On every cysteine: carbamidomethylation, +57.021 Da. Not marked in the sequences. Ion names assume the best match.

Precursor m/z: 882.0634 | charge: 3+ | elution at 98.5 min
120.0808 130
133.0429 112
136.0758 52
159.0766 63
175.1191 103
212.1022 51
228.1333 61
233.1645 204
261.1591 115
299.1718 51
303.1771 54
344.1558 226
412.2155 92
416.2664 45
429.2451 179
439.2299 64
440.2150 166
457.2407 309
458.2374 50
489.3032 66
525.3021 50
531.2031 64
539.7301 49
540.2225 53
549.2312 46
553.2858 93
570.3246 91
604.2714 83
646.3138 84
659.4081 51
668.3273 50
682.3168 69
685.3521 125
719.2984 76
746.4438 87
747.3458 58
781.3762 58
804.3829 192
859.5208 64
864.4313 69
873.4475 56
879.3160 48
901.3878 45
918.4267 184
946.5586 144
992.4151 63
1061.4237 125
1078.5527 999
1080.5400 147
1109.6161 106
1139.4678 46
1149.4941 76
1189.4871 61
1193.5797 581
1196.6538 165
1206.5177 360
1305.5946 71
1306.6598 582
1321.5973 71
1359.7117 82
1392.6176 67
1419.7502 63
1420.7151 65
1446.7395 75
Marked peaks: 1206.5177 y11, 233.1645 a2, 804.3829 y7, 918.4267 y8, 120.0808 imm F, 1061.4237 y9-NH3, 261.1591 b2, 133.0429 imm C(cam), 175.1191 y1, 646.3138 y5, 604.2714 internal PGSYAQ, 1149.4941 y10, 1321.5973 b12-H2O, 1305.5946 y12, 864.4313 b8, 1392.6176 y13, 228.1333 internal VGA, 1189.4871 y11-NH3, 303.1771 y2, 136.0758 imm Y, 539.7301 y9(2+), 416.2664 y3
Assignment: FLPGSYAQDCLSVGACNGTDDLQR (prob. 0.99)
Chemical formula: C110H170N32O40S2; Calculated mass: 2643.1694 Da; Bond coverage: 13 of 23; Observed mass: 2643.168 Da
Apparently also in the isolation window: ASANILDPVTVEAYGSR (2+, m/z 881.95): 159.0766 b2, 344.1558 b4, 457.2407 b5, 570.3246 b6, 682.3168 y6, 685.3521 b7, 1078.5527 y10, 1193.5797 y11, 1306.6598 y12, 1419.7502 y13

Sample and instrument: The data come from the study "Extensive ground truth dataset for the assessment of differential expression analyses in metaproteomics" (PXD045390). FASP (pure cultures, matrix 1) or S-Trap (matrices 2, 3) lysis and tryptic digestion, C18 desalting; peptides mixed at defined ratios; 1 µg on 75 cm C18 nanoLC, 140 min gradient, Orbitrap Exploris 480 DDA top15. The sample was digested using trypsin. The fragmentation method was HCD, and the measurements were made on Orbitrap Exploris 480.